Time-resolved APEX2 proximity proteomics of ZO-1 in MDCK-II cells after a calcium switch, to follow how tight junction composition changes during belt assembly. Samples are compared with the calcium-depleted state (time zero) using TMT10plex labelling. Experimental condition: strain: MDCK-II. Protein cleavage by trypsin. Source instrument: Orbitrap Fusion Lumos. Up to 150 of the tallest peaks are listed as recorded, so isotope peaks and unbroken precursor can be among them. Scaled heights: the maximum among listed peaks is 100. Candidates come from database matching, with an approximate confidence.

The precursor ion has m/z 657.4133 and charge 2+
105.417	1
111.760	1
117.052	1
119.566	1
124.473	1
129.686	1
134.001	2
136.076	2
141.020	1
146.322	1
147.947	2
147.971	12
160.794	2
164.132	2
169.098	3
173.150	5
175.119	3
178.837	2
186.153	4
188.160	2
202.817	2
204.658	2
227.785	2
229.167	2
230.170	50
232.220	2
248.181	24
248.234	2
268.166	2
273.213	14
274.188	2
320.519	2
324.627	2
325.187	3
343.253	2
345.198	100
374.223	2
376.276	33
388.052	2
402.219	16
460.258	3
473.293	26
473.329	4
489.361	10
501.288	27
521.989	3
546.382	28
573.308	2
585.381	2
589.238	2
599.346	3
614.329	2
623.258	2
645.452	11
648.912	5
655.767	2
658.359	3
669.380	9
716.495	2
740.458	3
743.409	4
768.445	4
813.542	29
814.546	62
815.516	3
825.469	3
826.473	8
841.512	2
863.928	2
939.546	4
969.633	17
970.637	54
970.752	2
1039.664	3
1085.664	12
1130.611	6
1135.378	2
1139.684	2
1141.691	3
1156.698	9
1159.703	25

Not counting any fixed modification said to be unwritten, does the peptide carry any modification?
Yes, namely a TMT 6/10/11-plex tag on the N-terminus and a TMT 6/10/11-plex tag on K8.

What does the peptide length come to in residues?
Length: 8 residues.

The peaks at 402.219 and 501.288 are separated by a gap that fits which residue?
The observed gap, 99.069, agrees with the residue mass of valine (V), 99.068.

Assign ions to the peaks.
376.28  y1
473.33  y2
813.54  y5
969.63  y7
345.20  b1
402.22  b2
501.29  b3
374.22  a2
473.29  a3
325.19  internal VQP
230.17  whole tag

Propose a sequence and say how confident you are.
(tmt)-DGVLVQPK(tmt)
Estimated confidence: 90%

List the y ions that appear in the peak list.
y1, y2, y5 and y7.